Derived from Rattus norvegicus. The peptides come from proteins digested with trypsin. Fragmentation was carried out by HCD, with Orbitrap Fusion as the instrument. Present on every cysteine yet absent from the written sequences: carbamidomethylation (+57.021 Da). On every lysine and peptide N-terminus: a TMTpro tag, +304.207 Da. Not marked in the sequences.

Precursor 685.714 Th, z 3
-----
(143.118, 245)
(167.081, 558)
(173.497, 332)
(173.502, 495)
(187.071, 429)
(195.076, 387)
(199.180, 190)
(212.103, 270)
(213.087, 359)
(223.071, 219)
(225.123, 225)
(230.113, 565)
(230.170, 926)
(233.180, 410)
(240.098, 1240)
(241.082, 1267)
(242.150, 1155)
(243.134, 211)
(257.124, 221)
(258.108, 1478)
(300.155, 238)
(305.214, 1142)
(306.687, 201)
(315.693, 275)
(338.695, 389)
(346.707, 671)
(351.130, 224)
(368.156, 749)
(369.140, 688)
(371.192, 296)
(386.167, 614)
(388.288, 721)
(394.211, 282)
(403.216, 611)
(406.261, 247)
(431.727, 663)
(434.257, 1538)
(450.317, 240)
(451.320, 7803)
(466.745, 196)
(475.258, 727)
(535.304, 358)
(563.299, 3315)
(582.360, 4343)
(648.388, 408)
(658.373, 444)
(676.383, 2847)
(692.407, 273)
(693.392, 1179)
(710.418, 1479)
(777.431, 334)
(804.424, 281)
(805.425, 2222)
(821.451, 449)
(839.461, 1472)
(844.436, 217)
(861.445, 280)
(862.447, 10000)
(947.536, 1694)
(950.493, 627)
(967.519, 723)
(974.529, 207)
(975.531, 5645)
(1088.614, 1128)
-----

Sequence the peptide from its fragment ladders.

The precursor m/z of 685.714 at charge 3+ translates to a neutral mass of 2054.120 Da.

y ladder as read from the C-terminus, with water plus a proton (19.018) as the base:
y1 451.320: +432.302 = K(+304.21)
y2 582.360: +131.040 = M
y3 710.418: +128.058 = Q
y4 839.461: +129.043 = E
y5 967.519: +128.058 = Q
From the last y ion to the intact peptide (MH+): 1087.61 = an unread stretch

Reading the b ions from the N-terminus, with a proton (1.007) as the start:
b1 434.257: +433.250 = E with the terminal +304.21
b2 563.299: +129.042 = E
b3 676.383: +113.084 = L/I
b4 805.425: +129.042 = E
b5 862.447: +57.022 = G
b6 975.531: +113.084 = L/I
b7 1088.614: +113.083 = L/I

The spectrum matches EELEGLIQEQMK, whose calculated mass is 2054.121 Da. These steps cannot tell L from I.

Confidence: 0.99
Fragment ions: 187.071 [internal-EG], 225.123 [internal-EL-H2O], 230.113 [internal-QE-CO], 240.098 [internal-QE-H2O], 242.150 [internal-IQ], 243.134 [internal-EL], 258.108 [internal-QE], 300.155 [internal-LEG], 305.214 [intact tag], 368.156 [internal-QEQ-H2O], 371.192 [internal-IQE], 386.167 [internal-QEQ], 406.261 [a1+], 434.257 [b1+], 451.320 [y1+], 475.258 [y5-H2O++], 535.304 [a2+], 563.299 [b2+], 582.360 [y2+], 648.388 [a3+], 658.373 [b3-H2O+], 676.383 [b3+], 692.407 [y3-H2O+], 693.392 [y3-NH3+], 710.418 [y3+], 777.431 [a4+], 805.425 [b4+], 821.451 [y4-H2O+], 839.461 [y4+], 844.436 [b5-H2O+], 862.447 [b5+], 947.536 [a6+], 950.493 [y5-NH3+], 967.519 [y5+], 975.531 [b6+], 1088.614 [b7+]